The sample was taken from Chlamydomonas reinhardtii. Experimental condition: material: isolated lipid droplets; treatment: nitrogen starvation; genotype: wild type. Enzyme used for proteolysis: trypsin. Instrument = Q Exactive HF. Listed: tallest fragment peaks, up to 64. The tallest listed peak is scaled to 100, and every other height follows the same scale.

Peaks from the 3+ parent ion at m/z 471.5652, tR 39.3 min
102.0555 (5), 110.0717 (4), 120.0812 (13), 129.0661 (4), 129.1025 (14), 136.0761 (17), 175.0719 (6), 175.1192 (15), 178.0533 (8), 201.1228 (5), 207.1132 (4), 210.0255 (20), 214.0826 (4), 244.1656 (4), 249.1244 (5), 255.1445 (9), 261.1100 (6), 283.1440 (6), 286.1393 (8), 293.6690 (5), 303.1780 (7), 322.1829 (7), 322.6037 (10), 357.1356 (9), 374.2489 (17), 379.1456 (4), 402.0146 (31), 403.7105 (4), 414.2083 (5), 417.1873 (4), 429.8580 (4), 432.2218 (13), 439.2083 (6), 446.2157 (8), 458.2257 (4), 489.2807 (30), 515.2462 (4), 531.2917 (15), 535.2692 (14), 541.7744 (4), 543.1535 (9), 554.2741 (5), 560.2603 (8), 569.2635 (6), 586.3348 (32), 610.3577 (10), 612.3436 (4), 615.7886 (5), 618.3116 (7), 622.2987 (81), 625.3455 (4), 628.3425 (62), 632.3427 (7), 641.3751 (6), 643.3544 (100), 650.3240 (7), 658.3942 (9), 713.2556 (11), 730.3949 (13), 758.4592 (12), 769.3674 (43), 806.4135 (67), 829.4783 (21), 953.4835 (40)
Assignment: SSGVEFYGPN(+0.98)RAK - 98%
Calculated mass: 1411.6732 Da; Precursor error: +0.4 ppm; Backbone bonds with an ion: 8 of 12; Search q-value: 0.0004
Assigned peaks: 643.35 = y6; 806.41 = y7; 953.48 = y8; 586.33 = y5; 489.28 = y4; 374.25 = y3; 136.08 = imm Y; 129.10 = y1-H2O; 120.08 = imm F; 286.14 = GVE internal; 322.18 = y6^2; 175.07 = b2; 102.06 = imm E; 293.67 = y5^2; 201.12 = y2-NH3; 403.71 = y7^2; 214.08 = b3-H2O; 541.77 = y9^2